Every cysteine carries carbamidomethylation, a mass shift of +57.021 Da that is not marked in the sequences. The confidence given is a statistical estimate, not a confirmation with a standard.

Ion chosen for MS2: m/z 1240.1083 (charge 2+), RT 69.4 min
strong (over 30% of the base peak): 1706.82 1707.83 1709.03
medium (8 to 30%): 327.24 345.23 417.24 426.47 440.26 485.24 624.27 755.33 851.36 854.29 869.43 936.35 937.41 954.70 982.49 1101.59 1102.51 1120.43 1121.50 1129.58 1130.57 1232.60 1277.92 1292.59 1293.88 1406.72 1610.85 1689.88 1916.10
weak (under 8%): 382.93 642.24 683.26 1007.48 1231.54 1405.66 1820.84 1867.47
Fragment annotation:
936.35	y8
1007.48	y9
1120.43	y10
1292.59	y12
1405.66	y13
1706.82	y16
854.29	y16++
345.23	b4
1689.88	y16-NH3
327.24	b4-H2O
440.26	b5-H2O
642.24	b7-H2O
755.33	b8-H2O
Likeliest peptide: GSVTLSDLPGFLGDLASEEDSIEK
Estimated confidence: fairly confident
Next best: none in contention
Mods: none | Elemental formula: C107H171N25O42 | Calculated monoisotopic mass: 2478.2013 Da | Precursor error: +0.3 ppm | Protein: Hamartin (TSC1, Q92574) | Protein positions: 452-475 | Neutral mass: 2478.202 Da | Stretches of unproven order: G1-T4, L5-L8, P9-F11, G13-D14, S17-K24

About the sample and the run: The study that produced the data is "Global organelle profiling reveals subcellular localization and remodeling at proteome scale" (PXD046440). The study covers Homo sapiens and Human coronavirus OC43. Conditions of this sample: strain: HEK293; material: cells. Digestion was done with trypsin. These are HCD spectra acquired on Orbitrap Fusion Lumos. Fragment masses are of low resolution, good to about 0.5 m/z.